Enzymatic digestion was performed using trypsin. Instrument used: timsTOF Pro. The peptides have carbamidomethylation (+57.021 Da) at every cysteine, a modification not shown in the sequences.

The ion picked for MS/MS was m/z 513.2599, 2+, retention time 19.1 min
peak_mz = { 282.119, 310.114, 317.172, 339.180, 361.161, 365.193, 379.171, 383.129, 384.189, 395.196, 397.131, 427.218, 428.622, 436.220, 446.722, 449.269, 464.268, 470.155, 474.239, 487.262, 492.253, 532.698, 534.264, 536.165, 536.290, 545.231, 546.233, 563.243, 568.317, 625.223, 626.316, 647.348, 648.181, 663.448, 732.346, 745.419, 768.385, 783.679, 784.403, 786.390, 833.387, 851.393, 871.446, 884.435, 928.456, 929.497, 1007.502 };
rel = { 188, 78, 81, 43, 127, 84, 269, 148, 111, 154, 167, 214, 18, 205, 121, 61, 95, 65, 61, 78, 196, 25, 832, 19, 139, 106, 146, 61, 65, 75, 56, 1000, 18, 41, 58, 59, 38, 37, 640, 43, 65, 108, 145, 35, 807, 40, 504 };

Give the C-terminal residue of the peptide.
Arginine, R.

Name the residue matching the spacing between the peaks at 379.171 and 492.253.
The step is 113.082; leucine or isoleucine (L/I) has residue mass 113.084 and matches it.

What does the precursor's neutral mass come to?
Computed: 1024.505 Da. Method: (m/z − 1.00728) × 2.

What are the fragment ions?
282.119: internal GSH, 361.161: b4-18, 365.193: internal HIN, 379.171: b4, 384.189: y7-17^2+, 427.218: y8-18^2+, 436.220: y8^2+, 474.239: b5-18, 492.253: b5, 534.264: y5, 647.348: y6, 732.346: b8-18, 784.403: y7, 833.387: b9-18, 851.393: b9, 871.446: y8, 928.456: y9

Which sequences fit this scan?
* PGSHINSGTR [0.99]